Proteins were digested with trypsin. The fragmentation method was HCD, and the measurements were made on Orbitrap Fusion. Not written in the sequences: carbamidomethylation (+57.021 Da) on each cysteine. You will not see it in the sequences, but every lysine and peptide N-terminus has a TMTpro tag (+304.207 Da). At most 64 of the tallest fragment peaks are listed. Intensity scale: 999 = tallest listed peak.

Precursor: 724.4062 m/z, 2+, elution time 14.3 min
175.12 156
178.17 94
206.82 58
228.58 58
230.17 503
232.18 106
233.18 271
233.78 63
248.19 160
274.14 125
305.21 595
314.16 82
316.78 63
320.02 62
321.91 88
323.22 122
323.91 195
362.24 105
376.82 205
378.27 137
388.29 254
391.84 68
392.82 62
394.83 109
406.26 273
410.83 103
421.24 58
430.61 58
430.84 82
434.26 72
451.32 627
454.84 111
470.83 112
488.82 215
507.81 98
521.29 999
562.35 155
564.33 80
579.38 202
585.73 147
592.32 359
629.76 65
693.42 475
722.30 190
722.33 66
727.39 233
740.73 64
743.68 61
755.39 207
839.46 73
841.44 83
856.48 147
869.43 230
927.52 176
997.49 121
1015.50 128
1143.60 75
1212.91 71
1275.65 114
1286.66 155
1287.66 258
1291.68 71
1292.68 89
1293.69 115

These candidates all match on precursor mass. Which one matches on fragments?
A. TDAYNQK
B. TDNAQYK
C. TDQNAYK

Choose A, TDAYNQK. Matched b and y ion counts: 11 for A, 5 for B and 5 for C.

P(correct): 99%
Labelled peaks: b2 (521.29) | y1 (451.32) | tag ion (305.21) | y3 (693.42) | b3 (592.32) | b1 (406.26) | a4 (727.39) | b5 (869.43) | b4 (755.39) | y2 (579.38) | y5 (927.52) | y2-17 (562.35) | y4 (856.48) | a1 (378.27) | b6 (997.49) | a5 (841.44) | a3 (564.33) | y4-17 (839.46)